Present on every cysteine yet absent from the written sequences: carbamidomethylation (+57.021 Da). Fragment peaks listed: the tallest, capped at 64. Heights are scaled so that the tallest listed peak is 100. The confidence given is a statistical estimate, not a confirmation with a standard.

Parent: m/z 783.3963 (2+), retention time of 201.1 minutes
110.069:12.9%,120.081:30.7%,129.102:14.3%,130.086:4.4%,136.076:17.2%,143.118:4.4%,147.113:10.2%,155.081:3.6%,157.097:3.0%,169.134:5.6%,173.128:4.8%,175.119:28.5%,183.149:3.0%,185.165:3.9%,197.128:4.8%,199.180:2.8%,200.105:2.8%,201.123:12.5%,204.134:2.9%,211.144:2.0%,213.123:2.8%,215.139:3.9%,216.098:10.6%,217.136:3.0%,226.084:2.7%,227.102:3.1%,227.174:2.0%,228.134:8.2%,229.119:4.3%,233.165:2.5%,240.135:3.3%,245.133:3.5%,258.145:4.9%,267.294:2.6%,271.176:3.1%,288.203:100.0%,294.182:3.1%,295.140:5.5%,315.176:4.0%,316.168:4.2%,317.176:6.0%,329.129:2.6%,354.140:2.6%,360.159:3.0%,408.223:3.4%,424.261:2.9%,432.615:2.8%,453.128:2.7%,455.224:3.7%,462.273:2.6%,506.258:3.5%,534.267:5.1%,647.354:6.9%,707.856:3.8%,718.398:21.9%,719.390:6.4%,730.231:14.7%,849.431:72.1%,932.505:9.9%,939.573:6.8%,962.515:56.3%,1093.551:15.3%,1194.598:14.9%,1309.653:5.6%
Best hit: SGLNTMIMALMDLR, secure
Formula: C65H116N18O20S3 | Calculated mass: 1564.7775 Da | Mass error: +0.3 ppm | Intensity explained: 61% | Backbone bonds with an ion: 10 of 13 | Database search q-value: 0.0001 | Neutral mass: 1564.778 Da | Order not fixed by the main ion series: S1-L3, M11-D12
Assignments: 175.12 (y1), 288.20 (y2), 534.27 (y4), 647.35 (y5), 718.40 (y6), 849.43 (y7), 962.52 (y8), 1093.55 (y9), 1194.60 (y10), 258.15 (b3), 271.18 (y2-NH3), 240.14 (b3-H2O), 455.22 (b5-H2O), 201.12 (internal-DL-CO), 216.10 (internal-NT), 217.14 (internal-MI-CO), 228.13 (internal-LN), 229.12 (internal-DL), 245.13 (internal-MI), 316.17 (internal-IMA), 360.16 (internal-LMD)

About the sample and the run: The biological source of the sample is Schistosoma mansoni. Sample conditions: material: male posterior third (back end); time: adult, 45 days after mouse infection; sex: male. Peptides were produced with trypsin as the protease.